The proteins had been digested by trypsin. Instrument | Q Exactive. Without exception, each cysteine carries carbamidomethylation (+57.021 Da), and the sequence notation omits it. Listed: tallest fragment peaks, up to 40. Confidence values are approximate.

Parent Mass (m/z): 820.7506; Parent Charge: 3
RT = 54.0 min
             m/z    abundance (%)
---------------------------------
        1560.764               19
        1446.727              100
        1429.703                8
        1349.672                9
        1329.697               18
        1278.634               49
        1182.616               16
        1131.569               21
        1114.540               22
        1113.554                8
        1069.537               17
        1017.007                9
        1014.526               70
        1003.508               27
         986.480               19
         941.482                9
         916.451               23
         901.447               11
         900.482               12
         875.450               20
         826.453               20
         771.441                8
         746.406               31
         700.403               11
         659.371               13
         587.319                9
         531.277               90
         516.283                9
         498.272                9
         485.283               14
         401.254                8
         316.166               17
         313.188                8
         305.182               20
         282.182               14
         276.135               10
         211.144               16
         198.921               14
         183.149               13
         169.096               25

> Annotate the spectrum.
305.18 (y3 +TGK) | 531.28 (y5 +PE) | 659.37 (y6 +K) | 746.41 (y7 +S) | 875.45 (y8 +E) | 1003.51 (y9 +Q) | 1131.57 (y10 +Q) | 1278.63 (y11 +F) | 1349.67 (y12 +A) | 1446.73 (y13 +P) | 1560.76 (y14 +N) | 916.45 (y17^2+ +AAE) | 211.14 (b2 +LP) | 282.18 (b3 +A) | 516.28 (b5 +FS) | 700.40 (b7 +LA) | 771.44 (b8 +A) | 900.48 (b9 +E) | 1014.53 (b10 +N) | 1182.62 (b12 +PA) | 986.48 (y9-NH3) | 1113.55 (y10-H2O) | 1114.54 (y10-NH3) | 1429.70 (y13-NH3) | 498.27 (b5-H2O) | 1069.54 (b20-H2O^2+) | 183.15 (a2) | 169.10 (PA internal) | 276.14 (FQ internal) | 313.19 (SKP internal) | 316.17 (PAF internal) | 587.32 (PAFSLA internal)

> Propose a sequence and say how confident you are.
LPAFSLAAENPAFQQESKPETGK - 0.98

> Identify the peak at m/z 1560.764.
m/z 1560.764 represents y14, namely the last 14 residues (NPAFQQESKPETGK), charge 1+.

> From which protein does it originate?
U32 family peptidase (FUT82_12900, A0AAE6IWZ2, Treponema phagedenis), residues 421 to 443.